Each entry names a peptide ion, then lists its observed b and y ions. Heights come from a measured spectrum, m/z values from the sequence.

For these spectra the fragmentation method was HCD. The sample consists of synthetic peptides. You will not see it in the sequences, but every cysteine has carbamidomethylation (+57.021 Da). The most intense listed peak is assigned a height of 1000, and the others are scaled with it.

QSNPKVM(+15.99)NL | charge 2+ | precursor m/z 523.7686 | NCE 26
132.102 ... 170 y1
216.098 ... 520 b2
246.145 ... 450 y2
330.141 ... 200 b3
359.202 ... 90 y6(2+)
393.180 ... 290 y3
401.200 ... 60 b7(2+)
416.223 ... 60 y7(2+)
427.194 ... 110 b4
458.221 ... 310 b8(2+)
492.249 ... 340 y4
620.344 ... 110 y5
654.357 ... 90 b6
717.396 ... 1000 y6
801.392 ... 220 b7
831.439 ... 520 y7
915.435 ... 70 b8
918.471 ... 200 y8

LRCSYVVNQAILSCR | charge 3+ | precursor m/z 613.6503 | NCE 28
175.119 ... 90 y1
268.136 ... 20 y4(2+)
270.192 ... 10 b2
324.679 ... 20 y5(2+)
335.150 ... 60 y2
340.663 ... 40 b5(2+)
390.197 ... 90 b6(2+)
422.182 ... 440 y3
424.226 ... 20 y7(2+)
439.731 ... 80 b7(2+)
481.248 ... 20 y8(2+)
496.753 ... 110 b8(2+)
517.255 ... 40 b4
535.266 ... 970 y4
560.782 ... 330 b9(2+)
596.301 ... 280 b10(2+)
648.350 ... 1000 y5
652.843 ... 20 b11(2+)
680.318 ... 200 b5
719.387 ... 660 y6
779.387 ... 690 b6
847.445 ... 200 y7
878.455 ... 500 b7
961.488 ... 250 y8
992.498 ... 150 b8
1060.557 ... 50 y9
1120.557 ... 40 b9
1191.594 ... 120 b10
1304.678 ... 10 b11

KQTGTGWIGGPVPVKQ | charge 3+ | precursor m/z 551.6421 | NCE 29
147.076 ... 910 y1
236.150 ... 310 y4(2+)
257.161 ... 30 b2
275.171 ... 330 y2
334.211 ... 190 y6(2+)
358.208 ... 60 b3
362.721 ... 50 y7(2+)
374.240 ... 40 y3
380.193 ... 230 b7(2+)
391.232 ... 30 y8(2+)
415.230 ... 30 b4
436.735 ... 20 b8(2+)
447.774 ... 40 y9(2+)
465.246 ... 30 b9(2+)
471.293 ... 1000 y4
493.756 ... 50 b10(2+)
516.278 ... 60 b5
542.283 ... 60 b11(2+)
570.361 ... 50 y5
573.299 ... 200 b6
640.343 ... 30 b13(2+)
724.435 ... 120 y7
759.378 ... 760 b7
762.912 ... 60 y15(2+)
781.457 ... 730 y8
872.462 ... 120 b8
894.541 ... 50 y9
929.484 ... 70 b9
986.505 ... 130 b10
1182.627 ... 70 b12

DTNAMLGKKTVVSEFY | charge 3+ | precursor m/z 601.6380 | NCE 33
182.081 ... 1000 y1
217.082 ... 170 b2
329.150 ... 190 y2
331.125 ... 170 b3
402.162 ... 370 b4
530.776 ... 20 b10(2+)
533.202 ... 90 b5
580.311 ... 30 b11(2+)
629.845 ... 20 b12(2+)
646.286 ... 40 b6
701.376 ... 20 y12(2+)
736.895 ... 20 y13(2+)
737.882 ... 40 b14(2+)
793.916 ... 20 y14(2+)
1060.546 ... 10 b10
1258.682 ... 10 b12

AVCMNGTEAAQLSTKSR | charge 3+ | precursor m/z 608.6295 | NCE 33
171.113 ... 490 b2
175.119 ... 250 y1
262.151 ... 230 y2
289.666 ... 30 y5(2+)
331.143 ... 560 b3
346.208 ... 40 y6(2+)
390.246 ... 100 y3
445.756 ... 90 y8(2+)
481.275 ... 140 y9(2+)
491.294 ... 310 y4
545.796 ... 220 y10(2+)
578.326 ... 1000 y5
596.320 ... 150 y11(2+)
624.831 ... 540 y12(2+)
681.852 ... 830 y13(2+)
691.410 ... 780 y6
747.372 ... 470 y14(2+)
819.468 ... 630 y7
827.388 ... 650 y15(2+)
890.505 ... 820 y8
961.543 ... 670 y9
1090.585 ... 410 y10
1191.633 ... 130 y11
1248.654 ... 180 y12
1362.697 ... 210 y13